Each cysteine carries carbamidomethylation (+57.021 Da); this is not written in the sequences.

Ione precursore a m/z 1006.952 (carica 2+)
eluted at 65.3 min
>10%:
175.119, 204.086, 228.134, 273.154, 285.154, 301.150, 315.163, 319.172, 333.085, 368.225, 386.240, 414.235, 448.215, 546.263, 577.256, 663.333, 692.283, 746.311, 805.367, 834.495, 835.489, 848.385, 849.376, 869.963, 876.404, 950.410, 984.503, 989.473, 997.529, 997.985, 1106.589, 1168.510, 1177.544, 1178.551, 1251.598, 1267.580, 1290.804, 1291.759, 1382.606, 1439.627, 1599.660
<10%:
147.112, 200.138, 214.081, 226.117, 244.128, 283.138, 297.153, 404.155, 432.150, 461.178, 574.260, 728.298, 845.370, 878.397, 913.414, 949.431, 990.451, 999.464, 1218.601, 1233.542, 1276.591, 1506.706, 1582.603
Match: IGSGVCGDVYEAIDEEGSR (0.90)
Mods: only the fixed ones | Cleavages seen: 14 of 18 | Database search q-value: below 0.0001
Peak assignments: 175.12 = y1 | 319.17 = y3 | 448.22 = y4 | 577.26 = y5 | 692.28 = y6 | 805.37 = y7 | 876.40 = y8 | 1168.51 = y10 | 1267.58 = y11 | 1382.61 = y12 | 1439.63 = y13 | 1599.66 = y14 | 950.41 = y18++ | 315.16 = b4 | 414.24 = b5 | 574.26 = b6 | 746.31 = b8 | 297.15 = b4-H2O | 728.30 = b8-H2O | 386.24 = a5 | 226.12 = int SGV-H2O | 244.13 = int SGV | 301.15 = int GSGV | 333.09 = int CGD

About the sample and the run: organism=Nasonia vitripennis. Proteolysis was carried out with trypsin. Analysis was carried out on Q Exactive HF.